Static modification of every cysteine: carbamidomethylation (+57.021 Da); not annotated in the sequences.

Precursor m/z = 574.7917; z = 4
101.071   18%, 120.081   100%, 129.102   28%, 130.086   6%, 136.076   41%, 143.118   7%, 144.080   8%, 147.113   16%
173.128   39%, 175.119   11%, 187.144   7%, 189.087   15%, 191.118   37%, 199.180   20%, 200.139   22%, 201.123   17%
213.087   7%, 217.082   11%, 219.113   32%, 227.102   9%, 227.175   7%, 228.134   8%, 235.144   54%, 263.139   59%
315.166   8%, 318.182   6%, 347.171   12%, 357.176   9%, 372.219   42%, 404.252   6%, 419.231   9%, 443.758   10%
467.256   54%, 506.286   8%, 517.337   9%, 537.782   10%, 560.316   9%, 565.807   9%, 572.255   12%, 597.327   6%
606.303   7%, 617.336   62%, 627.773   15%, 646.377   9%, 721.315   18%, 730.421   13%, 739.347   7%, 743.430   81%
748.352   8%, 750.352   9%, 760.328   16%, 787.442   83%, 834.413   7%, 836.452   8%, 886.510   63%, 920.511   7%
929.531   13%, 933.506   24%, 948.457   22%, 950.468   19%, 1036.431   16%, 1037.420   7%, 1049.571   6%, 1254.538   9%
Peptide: FAADYERESGQISVPEIKEK 90%
Modifications: none
Elemental formula: C101H158N26O35
Calculated mass: 2295.1383 Da
Mass error: -0.3 ppm
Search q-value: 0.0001
Observed mass: 2295.138 Da
Peak labels: 147.11 y1 +K, 404.25 y3 +KE, 517.34 y4 +I, 646.38 y5 +E, 743.43 y6 +P, 372.22 y6^2, 929.53 y8 +SV, 219.11 b2 +FA, 1254.54 b11, 627.77 b11^2, 129.10 y1-H2O, 130.09 y1-NH3, 191.12 a2, 597.33 internal PEIKE, 101.07 immonium Q, 120.08 immonium F, 136.08 immonium Y
Apparently also in the isolation window: VYVGIGGQSLR [z=2] - 175.12 y1, 263.14 b2, 419.23 b4, 560.32 y5, 617.34 y6, 730.42 y7, 787.44 y8, 886.51 y9, 1049.57 y10

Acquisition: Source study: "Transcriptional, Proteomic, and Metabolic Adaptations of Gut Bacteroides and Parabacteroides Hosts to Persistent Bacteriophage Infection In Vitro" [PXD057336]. Digest: trypsin. For these measurements the instrument was Orbitrap Exploris 480 and fragmentation was done by HCD.